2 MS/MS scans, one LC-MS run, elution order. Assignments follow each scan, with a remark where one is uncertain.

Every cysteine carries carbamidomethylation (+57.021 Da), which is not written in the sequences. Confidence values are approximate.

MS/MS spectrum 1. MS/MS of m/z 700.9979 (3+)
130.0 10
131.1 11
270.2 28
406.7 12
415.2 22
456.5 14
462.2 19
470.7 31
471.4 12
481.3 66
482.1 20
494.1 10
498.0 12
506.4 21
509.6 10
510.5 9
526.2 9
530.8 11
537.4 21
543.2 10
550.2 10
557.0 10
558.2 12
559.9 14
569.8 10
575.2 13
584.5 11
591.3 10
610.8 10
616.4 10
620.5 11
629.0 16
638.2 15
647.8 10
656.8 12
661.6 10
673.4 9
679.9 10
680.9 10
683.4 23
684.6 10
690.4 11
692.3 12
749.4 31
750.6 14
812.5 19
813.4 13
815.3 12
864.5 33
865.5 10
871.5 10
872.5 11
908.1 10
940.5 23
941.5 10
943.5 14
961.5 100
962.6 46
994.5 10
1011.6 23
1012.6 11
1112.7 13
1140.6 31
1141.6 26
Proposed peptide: LK(fo)QREEQAEPDGTEEADK (more likely than not) or (fo)-LKQREEQAEPDGTEEADK (less likely)
What each peak is under the best match:
270.2: b2
406.7: b6(2+)
462.2: y4
470.7: b12(3+) or b7(2+)
481.3: y9(2+)
506.4: b8(2+)
591.3: y5
683.4: b5
692.3: y6
749.4: y7
750.6: y7 iso1
812.5: b6
813.4: b6 iso1
864.5: y8
865.5: y8 iso1
940.5: b7
941.5: b7 iso1
943.5: y9-H2O
961.5: y9
962.6: y9 iso1
994.5: y17(2+) or b8-NH3
1011.6: b8
1012.6: b8 iso1
1140.6: b9
1141.6: b9 iso1

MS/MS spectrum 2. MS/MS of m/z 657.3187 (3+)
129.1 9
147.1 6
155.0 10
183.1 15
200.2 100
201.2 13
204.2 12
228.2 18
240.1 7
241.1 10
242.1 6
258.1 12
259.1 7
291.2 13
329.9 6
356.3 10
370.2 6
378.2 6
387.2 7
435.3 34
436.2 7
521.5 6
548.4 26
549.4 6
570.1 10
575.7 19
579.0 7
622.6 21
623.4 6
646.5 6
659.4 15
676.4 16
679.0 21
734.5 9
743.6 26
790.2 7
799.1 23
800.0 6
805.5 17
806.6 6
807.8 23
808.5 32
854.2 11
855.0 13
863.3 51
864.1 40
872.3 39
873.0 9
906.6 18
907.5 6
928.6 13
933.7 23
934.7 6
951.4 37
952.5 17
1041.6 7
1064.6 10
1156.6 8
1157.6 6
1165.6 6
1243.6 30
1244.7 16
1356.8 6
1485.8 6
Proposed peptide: NLQEEISDLTEQLGSSGK, carrying a sodium ion in place of a proton (+21.982 Da) at an undetermined site (highly likely)
What each peak is:
129.1: y1-H2O
147.1: y1
200.2: a2
204.2: y2
228.2: b2
291.2: y3
356.3: b3
378.2: y4
435.3: y5
436.2: y5 iso1
548.4: y6
549.4: y6 iso1
579.0: y11(2+)
622.6: y12(2+)
659.4: y7-NH3
676.4: y7
679.0: y13(2+)
734.5: y14-H2O(2+)
743.6: y14(2+)
799.1: y15-H2O(2+)
805.5: y8
806.6: y8 iso1
807.8: y15(2+)
872.3: y16(2+)
906.6: y9
907.5: y9 iso1
928.6: y17(2+)
951.4: b8
952.5: b8 iso1
1064.6: b9
1156.6: y11
1157.6: y11 iso1
1165.6: b10
1243.6: y12
1244.7: y12 iso1
1356.8: y13
1485.8: y14

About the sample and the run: This sample is of Homo sapiens origin. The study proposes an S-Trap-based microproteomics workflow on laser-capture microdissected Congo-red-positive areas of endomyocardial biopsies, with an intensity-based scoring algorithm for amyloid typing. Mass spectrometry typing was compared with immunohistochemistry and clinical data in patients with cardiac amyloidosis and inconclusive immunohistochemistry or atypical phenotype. Experimental condition: material: endomyocardial biopsy, amyloid-rich microdissected area; clinical group: cardiac amyloidosis; extract: S-Trap tryptic digest. The protease used was trypsin. Measured on Orbitrap Fusion (HCD). MS2 resolution: low (0.5 m/z tolerance).